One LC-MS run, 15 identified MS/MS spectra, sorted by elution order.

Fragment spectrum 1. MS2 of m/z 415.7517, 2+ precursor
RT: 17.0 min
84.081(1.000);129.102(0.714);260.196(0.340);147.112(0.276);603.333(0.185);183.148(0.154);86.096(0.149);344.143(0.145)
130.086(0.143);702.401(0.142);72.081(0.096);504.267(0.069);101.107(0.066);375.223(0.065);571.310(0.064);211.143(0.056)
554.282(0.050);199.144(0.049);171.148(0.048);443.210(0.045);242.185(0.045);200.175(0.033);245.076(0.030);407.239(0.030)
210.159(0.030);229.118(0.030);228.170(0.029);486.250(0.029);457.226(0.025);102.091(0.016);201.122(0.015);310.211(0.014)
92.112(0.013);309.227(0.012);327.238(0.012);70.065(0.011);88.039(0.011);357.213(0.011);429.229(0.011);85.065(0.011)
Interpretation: KVVEDLK (confident)
Peak assignments: 72.081 (immonium V), 84.081 (immonium K-NH3), 86.096 (immonium L/I), 88.039 (immonium D), 101.107 (a1), 129.102 (y1-H2O), 130.086 (y1-NH3), 147.112 (y1), 171.148 (internal VV-CO), 199.144 (internal VV), 200.175 (a2), 201.122 (internal VE-CO), 210.159 (b2-H2O), 211.143 (b2-NH3), 228.170 (b2), 229.118 (internal VE), 242.185 (y2-H2O), 245.076 (internal ED), 260.196 (y2), 309.227 (b3-H2O), 310.211 (b3-NH3), 327.238 (b3), 344.143 (internal VED), 357.213 (y3-H2O), 375.223 (y3), 407.239 (prec-NH3++), 443.210 (internal VVED), 457.226 (internal VEDL), 486.250 (y4-H2O), 504.267 (y4), 554.282 (b5-NH3), 571.310 (b5), 603.333 (y5), 702.401 (y6)

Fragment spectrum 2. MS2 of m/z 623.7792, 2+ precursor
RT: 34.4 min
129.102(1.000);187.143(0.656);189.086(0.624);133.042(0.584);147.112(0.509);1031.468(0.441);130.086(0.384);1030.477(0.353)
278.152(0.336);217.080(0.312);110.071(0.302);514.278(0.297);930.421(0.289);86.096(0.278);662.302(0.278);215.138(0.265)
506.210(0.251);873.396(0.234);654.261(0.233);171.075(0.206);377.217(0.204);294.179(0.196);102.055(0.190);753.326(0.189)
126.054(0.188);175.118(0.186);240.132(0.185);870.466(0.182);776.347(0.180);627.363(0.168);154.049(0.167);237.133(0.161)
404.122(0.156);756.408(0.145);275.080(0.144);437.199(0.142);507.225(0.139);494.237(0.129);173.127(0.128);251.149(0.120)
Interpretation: SEC[+57.0215]NELHVMK (confident)
Peak assignments: 86.096 (immonium L/I), 102.055 (immonium E), 110.071 (immonium H), 129.102 (y1-H2O), 130.086 (y1-NH3), 133.042 (immonium C(cam)), 147.112 (y1), 189.086 (a2), 217.080 (b2), 278.152 (y2), 377.217 (y3), 404.122 (internal EC[+57.0215]N), 494.237 (internal NELH), 507.225 (y8-NH3++), 514.278 (y4), 627.363 (y5), 756.408 (y6), 1030.477 (y8)

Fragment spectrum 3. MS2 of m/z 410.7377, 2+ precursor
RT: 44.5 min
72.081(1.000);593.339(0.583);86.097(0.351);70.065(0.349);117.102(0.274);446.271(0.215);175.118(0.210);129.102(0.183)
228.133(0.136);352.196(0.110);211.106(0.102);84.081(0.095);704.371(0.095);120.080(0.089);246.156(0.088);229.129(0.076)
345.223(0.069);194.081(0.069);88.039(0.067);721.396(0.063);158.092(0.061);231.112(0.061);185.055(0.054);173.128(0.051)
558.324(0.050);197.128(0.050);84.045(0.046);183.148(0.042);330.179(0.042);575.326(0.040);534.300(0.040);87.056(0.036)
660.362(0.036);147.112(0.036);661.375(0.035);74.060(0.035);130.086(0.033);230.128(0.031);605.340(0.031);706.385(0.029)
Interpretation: VQFTVAR (confident)
Peak assignments: 72.081 (immonium V), 74.060 (immonium T), 84.045 (immonium Q-NH3), 120.080 (immonium F), 158.092 (y1-NH3), 175.118 (y1), 211.106 (b2-NH3), 228.133 (b2), 229.129 (y2-NH3), 246.156 (y2), 345.223 (y3), 352.196 (y6-H2O++), 446.271 (y4), 593.339 (y5), 704.371 (y6-NH3), 721.396 (y6)

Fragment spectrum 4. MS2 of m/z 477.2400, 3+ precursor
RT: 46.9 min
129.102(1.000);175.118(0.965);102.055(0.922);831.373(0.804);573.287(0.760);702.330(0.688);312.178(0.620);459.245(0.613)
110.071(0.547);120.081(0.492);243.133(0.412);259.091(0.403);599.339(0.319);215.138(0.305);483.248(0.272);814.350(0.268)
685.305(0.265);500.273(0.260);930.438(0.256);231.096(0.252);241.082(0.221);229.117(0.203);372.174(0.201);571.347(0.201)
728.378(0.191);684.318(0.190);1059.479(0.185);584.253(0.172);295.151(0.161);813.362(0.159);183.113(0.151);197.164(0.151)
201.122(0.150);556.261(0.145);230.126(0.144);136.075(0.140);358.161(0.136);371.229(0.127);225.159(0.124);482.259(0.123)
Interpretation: KLEEVEENFHR (confident)
Peak assignments: 102.055 (immonium E), 110.071 (immonium H), 120.081 (immonium F), 175.118 (y1), 201.122 (internal EV-CO), 215.138 (internal LE-CO), 225.159 (b2-NH3), 229.117 (internal EV), 230.126 (y3++), 231.096 (internal EE-CO), 241.082 (internal EE-H2O), 243.133 (internal LE), 259.091 (internal EE), 295.151 (y2-NH3), 312.178 (y2), 358.161 (internal EEV), 371.229 (b3), 372.174 (internal LEE), 459.245 (y3), 482.259 (b4-H2O), 483.248 (b4-NH3), 500.273 (b4), 556.261 (y4-NH3), 571.347 (a5), 573.287 (y4), 599.339 (b5), 684.318 (y5-H2O), 685.305 (y5-NH3), 702.330 (y5), 728.378 (b6), 813.362 (y6-H2O), 814.350 (y6-NH3), 831.373 (y6), 930.438 (y7), 1059.479 (y8)

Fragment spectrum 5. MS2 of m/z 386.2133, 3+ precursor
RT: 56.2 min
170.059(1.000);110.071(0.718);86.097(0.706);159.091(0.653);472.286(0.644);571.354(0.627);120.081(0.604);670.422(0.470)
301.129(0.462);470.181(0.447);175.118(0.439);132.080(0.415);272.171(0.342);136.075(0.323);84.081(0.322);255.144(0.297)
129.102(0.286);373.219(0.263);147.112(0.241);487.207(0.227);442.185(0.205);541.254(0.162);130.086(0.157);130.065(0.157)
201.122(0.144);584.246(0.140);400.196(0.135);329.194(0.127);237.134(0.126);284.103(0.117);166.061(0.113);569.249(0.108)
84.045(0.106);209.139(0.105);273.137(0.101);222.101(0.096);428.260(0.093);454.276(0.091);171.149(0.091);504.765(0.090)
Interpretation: WYHVVVTPR (confident)
Peak assignments: 110.071 (immonium H), 136.075 (immonium Y), 159.091 (immonium W), 175.118 (y1), 201.122 (internal VT), 209.139 (internal HV-CO), 237.134 (internal HV), 255.144 (y2-NH3), 272.171 (y2), 301.129 (internal YH), 373.219 (y3), 400.196 (internal YHV), 454.276 (y4-H2O), 472.286 (y4), 487.207 (b3), 571.354 (y5), 670.422 (y6)

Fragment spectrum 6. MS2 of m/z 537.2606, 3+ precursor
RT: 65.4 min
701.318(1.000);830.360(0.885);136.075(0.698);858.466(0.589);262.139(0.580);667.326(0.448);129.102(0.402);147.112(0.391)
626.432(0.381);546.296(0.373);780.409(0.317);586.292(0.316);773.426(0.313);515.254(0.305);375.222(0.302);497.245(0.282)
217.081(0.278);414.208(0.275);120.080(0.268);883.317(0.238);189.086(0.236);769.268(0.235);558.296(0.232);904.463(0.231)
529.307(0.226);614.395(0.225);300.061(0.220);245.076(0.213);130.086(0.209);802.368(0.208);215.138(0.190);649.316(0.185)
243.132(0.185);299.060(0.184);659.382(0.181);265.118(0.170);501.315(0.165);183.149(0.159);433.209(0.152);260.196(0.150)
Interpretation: RQETADELEYLDK (confident)
Peak assignments: 129.102 (y1-H2O), 130.086 (y1-NH3), 136.075 (immonium Y), 147.112 (y1), 215.138 (internal EL-CO), 217.081 (internal DE-CO), 243.132 (internal EL), 245.076 (internal DE), 262.139 (y2), 375.222 (y3), 414.208 (b3), 497.245 (b4-H2O), 515.254 (b4), 558.296 (a5), 586.292 (b5), 649.316 (y5-H2O), 667.326 (y5), 701.318 (b6), 780.409 (y6), 802.368 (a7), 830.360 (b7)
Further peaks fit a co-eluting peptide: VAMNILNSGR, charge 2, m/z 537.79; its peaks: 546.296 (y5), 659.382 (y6), 773.426 (y7), 904.463 (y8)

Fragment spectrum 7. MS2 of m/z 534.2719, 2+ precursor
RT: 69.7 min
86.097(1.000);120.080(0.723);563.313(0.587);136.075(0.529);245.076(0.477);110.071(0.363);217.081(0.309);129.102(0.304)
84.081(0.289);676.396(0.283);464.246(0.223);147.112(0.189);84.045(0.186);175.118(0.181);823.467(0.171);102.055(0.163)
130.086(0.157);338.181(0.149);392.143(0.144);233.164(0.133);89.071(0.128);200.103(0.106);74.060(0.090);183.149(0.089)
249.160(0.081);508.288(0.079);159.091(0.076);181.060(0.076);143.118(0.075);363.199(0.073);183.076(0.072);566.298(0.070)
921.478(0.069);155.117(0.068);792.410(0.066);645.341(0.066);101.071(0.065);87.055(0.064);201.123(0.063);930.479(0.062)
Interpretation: DEFIVTTSR (confident)
Peak assignments: 74.060 (immonium T), 84.045 (immonium E-H2O), 86.097 (immonium L/I), 102.055 (immonium E), 120.080 (immonium F), 175.118 (y1), 201.123 (internal VT), 217.081 (a2), 245.076 (b2), 363.199 (y3), 392.143 (b3), 464.246 (y4), 563.313 (y5), 676.396 (y6), 823.467 (y7)

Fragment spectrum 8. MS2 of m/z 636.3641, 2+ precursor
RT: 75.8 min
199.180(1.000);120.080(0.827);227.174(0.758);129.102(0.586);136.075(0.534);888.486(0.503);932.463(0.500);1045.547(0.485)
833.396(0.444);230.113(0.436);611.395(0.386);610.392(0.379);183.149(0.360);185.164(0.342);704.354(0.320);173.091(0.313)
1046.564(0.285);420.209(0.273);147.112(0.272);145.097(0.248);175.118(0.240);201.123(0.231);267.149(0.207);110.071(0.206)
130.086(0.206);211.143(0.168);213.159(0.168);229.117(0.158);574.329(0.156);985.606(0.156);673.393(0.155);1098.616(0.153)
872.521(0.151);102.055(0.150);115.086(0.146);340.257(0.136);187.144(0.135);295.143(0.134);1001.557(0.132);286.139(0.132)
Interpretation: IIIVEGNIGTDK (confident)
Peak assignments: 102.055 (immonium E), 129.102 (y1-H2O), 130.086 (y1-NH3), 147.112 (y1), 199.180 (a2), 227.174 (b2), 286.139 (internal VEG), 340.257 (b3), 420.209 (y4), 704.354 (y7), 833.396 (y8), 932.463 (y9), 1045.547 (y10)

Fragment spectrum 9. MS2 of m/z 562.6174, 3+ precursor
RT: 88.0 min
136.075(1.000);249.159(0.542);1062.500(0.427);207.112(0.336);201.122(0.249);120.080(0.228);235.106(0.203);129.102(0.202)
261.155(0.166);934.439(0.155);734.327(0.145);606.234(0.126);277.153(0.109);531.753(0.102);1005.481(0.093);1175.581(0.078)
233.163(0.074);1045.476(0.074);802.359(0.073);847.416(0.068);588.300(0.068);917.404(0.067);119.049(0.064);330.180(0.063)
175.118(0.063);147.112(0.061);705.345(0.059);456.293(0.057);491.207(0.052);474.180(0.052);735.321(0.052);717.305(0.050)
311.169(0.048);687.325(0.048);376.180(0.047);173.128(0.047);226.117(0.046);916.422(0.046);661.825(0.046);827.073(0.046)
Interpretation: YLSFIGASIKDDDNK (confident)
Peak assignments: 120.080 (immonium F), 129.102 (y1-H2O), 136.075 (immonium Y), 147.112 (y1), 173.128 (internal LS-CO), 201.122 (internal LS), 207.112 (internal SF-CO), 235.106 (internal SF), 249.159 (a2), 261.155 (y2), 277.153 (b2), 376.180 (y3), 474.180 (y4-NH3), 491.207 (y4), 531.753 (y10++), 588.300 (y11++), 606.234 (y5), 661.825 (y12++), 705.345 (y13++), 717.305 (y6-NH3), 734.327 (y6), 847.416 (y7), 916.422 (y8-H2O), 934.439 (y8), 1005.481 (y9), 1045.476 (y10-NH3), 1062.500 (y10), 1175.581 (y11)

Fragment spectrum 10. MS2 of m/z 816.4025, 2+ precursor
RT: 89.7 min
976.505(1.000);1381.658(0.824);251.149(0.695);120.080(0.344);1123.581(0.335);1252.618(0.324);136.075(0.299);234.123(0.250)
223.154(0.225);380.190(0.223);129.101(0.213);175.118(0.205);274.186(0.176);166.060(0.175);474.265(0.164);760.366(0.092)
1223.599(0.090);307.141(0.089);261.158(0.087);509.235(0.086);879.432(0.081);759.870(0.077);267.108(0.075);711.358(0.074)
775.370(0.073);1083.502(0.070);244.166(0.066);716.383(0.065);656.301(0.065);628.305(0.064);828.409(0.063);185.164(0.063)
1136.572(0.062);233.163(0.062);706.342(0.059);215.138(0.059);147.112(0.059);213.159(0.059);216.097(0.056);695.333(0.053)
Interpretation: LHEEFPYLEAEVR (confident)
Peak assignments: 120.080 (immonium F), 136.075 (immonium Y), 175.118 (y1), 223.154 (a2), 251.149 (b2), 267.108 (internal HE), 274.186 (y2), 380.190 (b3), 474.265 (y4), 509.235 (b4), 628.305 (a5), 656.301 (b5), 716.383 (y6), 976.505 (y8), 1123.581 (y9), 1252.618 (y10), 1381.658 (y11)

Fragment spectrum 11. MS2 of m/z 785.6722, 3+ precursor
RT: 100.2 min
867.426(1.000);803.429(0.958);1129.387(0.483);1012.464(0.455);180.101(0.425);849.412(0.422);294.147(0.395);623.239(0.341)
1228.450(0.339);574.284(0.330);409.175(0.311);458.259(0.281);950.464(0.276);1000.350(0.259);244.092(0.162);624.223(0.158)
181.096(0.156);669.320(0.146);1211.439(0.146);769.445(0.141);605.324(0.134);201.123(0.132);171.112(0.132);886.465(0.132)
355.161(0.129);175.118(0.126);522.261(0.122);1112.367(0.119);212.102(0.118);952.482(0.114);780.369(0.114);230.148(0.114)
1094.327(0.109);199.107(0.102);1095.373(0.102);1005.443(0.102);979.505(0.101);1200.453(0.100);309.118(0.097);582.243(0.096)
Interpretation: EGPNNEEDDEVLM[+15.9949]PTFIDM[+15.9949]K (fairly confident)
Peak assignments: 171.112 (internal PT-CO), 181.096 (internal PT-H2O), 199.107 (internal PT), 212.102 (internal PN), 230.148 (y2-CH4SO), 244.092 (internal NE), 294.147 (y2), 409.175 (y3), 458.259 (y4-CH4SO), 522.261 (y4), 574.284 (internal PTFID), 605.324 (y5-CH4SO), 623.239 (b6-H2O), 624.223 (b6-NH3), 669.320 (y5), 803.429 (y7-CH4SO), 849.412 (y7-H2O), 867.426 (y7), 950.464 (y8-CH4SO), 1000.350 (b9), 1112.367 (b10-NH3), 1129.387 (b10), 1211.439 (b11-NH3), 1228.450 (b11)

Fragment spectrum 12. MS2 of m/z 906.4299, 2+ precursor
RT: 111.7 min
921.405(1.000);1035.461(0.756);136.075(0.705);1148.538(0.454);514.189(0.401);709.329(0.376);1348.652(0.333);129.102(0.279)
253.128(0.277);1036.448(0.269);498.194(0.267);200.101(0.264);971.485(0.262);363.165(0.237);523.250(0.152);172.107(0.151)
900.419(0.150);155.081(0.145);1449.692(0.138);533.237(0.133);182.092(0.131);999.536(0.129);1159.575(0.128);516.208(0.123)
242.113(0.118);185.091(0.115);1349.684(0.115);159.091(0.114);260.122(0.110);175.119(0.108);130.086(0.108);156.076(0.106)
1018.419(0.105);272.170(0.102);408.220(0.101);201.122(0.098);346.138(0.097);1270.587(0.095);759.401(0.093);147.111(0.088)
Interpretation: QAYTSIINPDWDFNK (confident)
Peak assignments: 129.102 (y1-H2O), 130.086 (y1-NH3), 136.075 (immonium Y), 147.111 (y1), 159.091 (immonium W), 172.107 (a2), 182.092 (b2-H2O), 200.101 (b2), 201.122 (internal SI), 346.138 (b3-NH3), 363.165 (b3), 408.220 (y3), 514.189 (internal PDWD), 523.250 (y4), 533.237 (b5-H2O), 709.329 (y5), 759.401 (b7-H2O), 921.405 (y7), 971.485 (b9-NH3), 1018.419 (y8-NH3), 1035.461 (y8), 1148.538 (y9), 1348.652 (y11), 1449.692 (y12)

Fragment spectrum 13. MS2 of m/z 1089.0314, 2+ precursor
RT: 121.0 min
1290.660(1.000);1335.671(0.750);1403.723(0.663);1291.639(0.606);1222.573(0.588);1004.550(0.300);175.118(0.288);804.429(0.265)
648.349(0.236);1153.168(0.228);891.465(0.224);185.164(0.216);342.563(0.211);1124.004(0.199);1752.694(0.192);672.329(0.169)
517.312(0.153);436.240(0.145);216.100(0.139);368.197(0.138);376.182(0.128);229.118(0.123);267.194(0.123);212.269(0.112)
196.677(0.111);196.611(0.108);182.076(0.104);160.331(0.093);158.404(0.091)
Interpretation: VIESTDELGNDLSGVMTLQR (fairly confident)
Peak assignments: 175.118 (y1), 185.164 (a2), 229.118 (internal DL), 517.312 (y4), 648.349 (y5), 804.429 (y7), 891.465 (y8), 1004.550 (y9), 1290.660 (y12), 1403.723 (y13)

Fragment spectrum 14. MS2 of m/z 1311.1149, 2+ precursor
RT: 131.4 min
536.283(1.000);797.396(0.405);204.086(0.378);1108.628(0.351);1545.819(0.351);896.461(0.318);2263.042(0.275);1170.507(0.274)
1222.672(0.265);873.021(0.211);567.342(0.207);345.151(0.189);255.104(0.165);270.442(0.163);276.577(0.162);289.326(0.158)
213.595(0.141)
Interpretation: DTGEITQDTDWHNIVVFNPYTR (fairly confident)
Peak assignments: 536.283 (y4), 797.396 (y6), 896.461 (y7), 1108.628 (y9), 1222.672 (y10), 1545.819 (y12)

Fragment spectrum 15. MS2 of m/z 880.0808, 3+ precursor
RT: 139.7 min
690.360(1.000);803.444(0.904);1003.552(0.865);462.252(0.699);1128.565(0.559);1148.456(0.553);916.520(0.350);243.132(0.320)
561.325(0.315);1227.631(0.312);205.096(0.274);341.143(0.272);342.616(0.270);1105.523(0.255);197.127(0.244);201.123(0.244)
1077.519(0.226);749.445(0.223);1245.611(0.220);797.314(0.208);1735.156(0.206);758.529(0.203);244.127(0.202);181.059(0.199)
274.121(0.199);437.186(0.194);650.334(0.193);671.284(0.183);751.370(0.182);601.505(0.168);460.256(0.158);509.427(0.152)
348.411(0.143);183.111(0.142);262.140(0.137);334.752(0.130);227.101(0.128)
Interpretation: FGFSDDIHDNPENFSLIEVSLDK (fairly confident)
Peak assignments: 183.111 (internal SL-H2O), 201.123 (internal SL), 205.096 (b2), 227.101 (internal PE), 243.132 (internal IE), 244.127 (y2-H2O), 262.140 (y2), 341.143 (internal NPE), 462.252 (y4), 561.325 (y5), 690.360 (y6), 803.444 (y7), 916.520 (y8), 1003.552 (y9), 1148.456 (b10)

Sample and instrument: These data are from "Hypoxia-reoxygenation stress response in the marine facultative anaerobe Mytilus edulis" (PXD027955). Species sampled: Mytilus edulis. Experimental condition: material: digestive gland mitochondria; extract: phosphoprotein enrichment; treatment: hypoxia-reoxygenation (10 min anoxia, 15 min reoxygenation). The peptides result from digestion with trypsin. Run on Q Exactive.